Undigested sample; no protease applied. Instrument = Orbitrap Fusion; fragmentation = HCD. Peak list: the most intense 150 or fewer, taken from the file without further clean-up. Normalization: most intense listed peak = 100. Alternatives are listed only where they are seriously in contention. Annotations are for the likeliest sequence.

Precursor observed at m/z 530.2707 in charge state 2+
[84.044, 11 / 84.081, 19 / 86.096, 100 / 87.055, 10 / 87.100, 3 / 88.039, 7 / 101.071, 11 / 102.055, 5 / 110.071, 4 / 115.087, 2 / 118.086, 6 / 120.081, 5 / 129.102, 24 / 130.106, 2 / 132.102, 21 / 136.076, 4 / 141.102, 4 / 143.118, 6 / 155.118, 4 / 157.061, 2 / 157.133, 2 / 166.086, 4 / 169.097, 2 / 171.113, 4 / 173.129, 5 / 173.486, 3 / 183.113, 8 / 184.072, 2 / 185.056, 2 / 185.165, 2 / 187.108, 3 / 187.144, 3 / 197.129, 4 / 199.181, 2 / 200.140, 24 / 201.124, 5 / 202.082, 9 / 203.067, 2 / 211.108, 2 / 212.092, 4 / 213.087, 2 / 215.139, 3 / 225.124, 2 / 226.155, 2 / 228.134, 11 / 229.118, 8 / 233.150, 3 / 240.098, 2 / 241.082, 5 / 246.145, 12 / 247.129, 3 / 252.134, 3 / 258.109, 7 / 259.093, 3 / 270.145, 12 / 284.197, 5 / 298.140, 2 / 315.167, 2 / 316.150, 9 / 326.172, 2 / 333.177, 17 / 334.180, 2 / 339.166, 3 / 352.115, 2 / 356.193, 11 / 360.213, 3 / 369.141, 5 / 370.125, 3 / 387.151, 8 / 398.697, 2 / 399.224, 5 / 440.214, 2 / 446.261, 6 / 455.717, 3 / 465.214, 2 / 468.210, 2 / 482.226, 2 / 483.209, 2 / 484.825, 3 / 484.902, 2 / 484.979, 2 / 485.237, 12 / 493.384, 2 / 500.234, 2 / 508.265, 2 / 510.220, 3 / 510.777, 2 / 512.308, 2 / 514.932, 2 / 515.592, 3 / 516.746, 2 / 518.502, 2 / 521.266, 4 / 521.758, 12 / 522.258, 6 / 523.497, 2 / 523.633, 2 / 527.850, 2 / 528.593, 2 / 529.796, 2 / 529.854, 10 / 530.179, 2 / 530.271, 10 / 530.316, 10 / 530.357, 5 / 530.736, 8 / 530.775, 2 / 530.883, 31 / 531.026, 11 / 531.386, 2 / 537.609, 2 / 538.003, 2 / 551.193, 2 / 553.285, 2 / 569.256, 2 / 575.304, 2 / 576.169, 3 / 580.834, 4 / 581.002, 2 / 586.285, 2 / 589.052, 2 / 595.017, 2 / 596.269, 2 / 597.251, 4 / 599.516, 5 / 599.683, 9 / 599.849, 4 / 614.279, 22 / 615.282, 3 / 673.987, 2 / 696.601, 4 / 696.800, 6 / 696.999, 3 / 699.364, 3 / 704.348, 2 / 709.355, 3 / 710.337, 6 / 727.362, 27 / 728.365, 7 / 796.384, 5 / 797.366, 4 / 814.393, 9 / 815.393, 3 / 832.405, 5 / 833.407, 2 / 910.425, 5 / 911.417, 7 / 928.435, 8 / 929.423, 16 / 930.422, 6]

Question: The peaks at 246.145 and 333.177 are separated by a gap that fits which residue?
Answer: The residue matching the gap of 87.032 is serine (S), residue mass 87.032.

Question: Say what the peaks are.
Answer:
mz,ion
84.044,immonium E-H2O
86.096,immonium L/I
87.055,a1
87.100,immonium L/I isotope
101.071,immonium Q
102.055,immonium E
132.102,y1
173.129,int IS-CO
183.113,int IS-H2O
184.072,int SN-H2O
200.140,a2
201.124,int IS
202.082,int SN
211.108,b2-NH3
228.134,b2
229.118,y2-NH3
240.098,int QE-H2O
241.082,int EE-H2O
246.145,y2
258.109,int QE
259.093,int EE
315.167,y3-H2O
316.150,y3-NH3
333.177,y3
334.180,y3 isotope
339.166,b3-NH3
356.193,b3
369.141,int QEE-H2O
387.151,int QEE
446.261,y4
468.210,b4-NH3
485.237,b4
500.234,int LQEE
521.266,prec-H2O++
521.758,prec-NH3++
522.258,prec-NH3++ isotope
530.271,prec++
575.304,y5
586.285,a5
596.269,b5-H2O
597.251,b5-NH3
614.279,b5
615.282,b5 isotope
699.364,a6
704.348,y6
709.355,b6-H2O
710.337,b6-NH3
727.362,b6
728.365,b6 isotope
796.384,b7-H2O
797.366,b7-NH3
814.393,b7
815.393,b7 isotope
832.405,y7
833.407,y7 isotope
910.425,b8-H2O
911.417,b8-NH3
928.435,b8

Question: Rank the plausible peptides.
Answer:
1. NLQEEISNL | near certain, 99%

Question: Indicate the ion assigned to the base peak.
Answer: Ion: immonium L/I. m/z: 86.096. Corresponds to the immonium ion of leucine or isoleucine.